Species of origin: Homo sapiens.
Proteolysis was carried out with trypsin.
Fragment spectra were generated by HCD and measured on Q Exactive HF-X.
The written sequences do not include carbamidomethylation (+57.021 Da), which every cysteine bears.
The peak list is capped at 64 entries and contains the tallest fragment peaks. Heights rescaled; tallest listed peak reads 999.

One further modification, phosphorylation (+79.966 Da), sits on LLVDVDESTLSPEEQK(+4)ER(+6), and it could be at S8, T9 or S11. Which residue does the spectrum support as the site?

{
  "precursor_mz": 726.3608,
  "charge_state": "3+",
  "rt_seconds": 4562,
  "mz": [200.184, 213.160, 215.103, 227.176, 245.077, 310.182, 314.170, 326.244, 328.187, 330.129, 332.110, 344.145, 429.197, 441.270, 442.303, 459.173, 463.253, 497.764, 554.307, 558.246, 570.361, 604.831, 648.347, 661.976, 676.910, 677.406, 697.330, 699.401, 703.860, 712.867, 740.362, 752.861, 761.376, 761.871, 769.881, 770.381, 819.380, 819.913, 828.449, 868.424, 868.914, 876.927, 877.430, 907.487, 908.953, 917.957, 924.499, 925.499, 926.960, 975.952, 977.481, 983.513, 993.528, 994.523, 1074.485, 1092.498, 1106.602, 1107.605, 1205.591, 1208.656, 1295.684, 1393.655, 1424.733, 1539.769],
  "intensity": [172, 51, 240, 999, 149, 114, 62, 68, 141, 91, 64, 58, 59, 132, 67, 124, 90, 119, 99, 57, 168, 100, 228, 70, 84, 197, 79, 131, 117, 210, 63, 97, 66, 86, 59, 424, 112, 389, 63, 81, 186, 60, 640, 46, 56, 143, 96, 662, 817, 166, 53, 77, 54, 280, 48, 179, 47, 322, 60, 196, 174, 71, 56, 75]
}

S11, not T9, is consistent with y8 at 1092.498 and y9 at 1205.591. y8 at 1092.498 and y9 at 1205.591 can be matched with the modification on S11, but not with it on S8. The modification is assigned to S11: LLVDVDESTLS(ph)PEEQK(+4)ER(+6).

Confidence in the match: 99%
Marked peaks: internal LV = 213.160; internal VD = 215.103; b2 = 227.176; internal DE = 245.077; y2 = 310.182; internal VDV = 314.170; b3 = 326.244; internal LVD = 328.187; internal DVD = 330.129; internal DES = 332.110; internal VDE = 344.145; internal VDVD = 429.197; b4 = 441.270; y3 = 442.303; internal DVDE = 459.173; y7++ = 463.253; y8-H3PO4++ = 497.764; y9-H3PO4++ = 554.307; y4 = 570.361; y10-H3PO4++ = 604.831; y11-H3PO4++ = 648.347; y11++ = 697.330; y5 = 699.401; y12-H3PO4++ = 712.867; y13-H3PO4++ = 770.381; y13++ = 819.380; y14-H3PO4++ = 819.913; y6 = 828.449; y14++ = 868.914; y15-H3PO4++ = 877.430; y7-H2O = 907.487; y7 = 925.499; y16-H3PO4++ = 926.960; y16++ = 975.952; y17-H3PO4++ = 983.513; y8-H3PO4 = 994.523; y8-H2O = 1074.485; y8 = 1092.498; y9-H3PO4 = 1107.605; y9 = 1205.591; y10-H3PO4 = 1208.656; y11-H3PO4 = 1295.684; y11 = 1393.655; y12-H3PO4 = 1424.733; y13-H3PO4 = 1539.769